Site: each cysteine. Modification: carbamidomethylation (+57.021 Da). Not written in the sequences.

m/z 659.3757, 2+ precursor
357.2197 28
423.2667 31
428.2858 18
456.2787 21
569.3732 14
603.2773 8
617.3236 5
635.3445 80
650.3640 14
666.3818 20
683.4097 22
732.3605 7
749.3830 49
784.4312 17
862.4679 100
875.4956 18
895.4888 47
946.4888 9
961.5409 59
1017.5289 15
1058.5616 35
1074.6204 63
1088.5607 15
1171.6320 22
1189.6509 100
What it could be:
1. KDLVLNPDYLK | 0.99
Mass error: +2.2 ppm
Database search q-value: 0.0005
Measured neutral mass: 1316.737 Da
Assigned peaks:
357.2197 28 b3+
423.2667 31 y3+
428.2858 18 a4+
456.2787 21 b4+
569.3732 14 b5+
603.2773 8 ?
617.3236 5 y5-H2O+
635.3445 80 y5+
650.3640 14 p-H2O++
666.3818 20 b6-NH3+
683.4097 22 b6+
732.3605 7 y6-NH3+
749.3830 49 y6+
784.4312 17 ?
862.4679 100 y7+
875.4956 18 ?
895.4888 47 b8+
946.4888 9 ?
961.5409 59 y8+
1017.5289 15 ?
1058.5616 35 b9+
1074.6204 63 y9+
1088.5607 15 ?
1171.6320 22 b10+
1189.6509 100 y10+

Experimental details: Taxon: Arabidopsis thaliana. Experimental condition: strain: Col-0; time: 2.5 weeks growth; medium: soil, 16 hour photoperiod. Protein digestion was performed with trypsin. Source instrument: Q Exactive.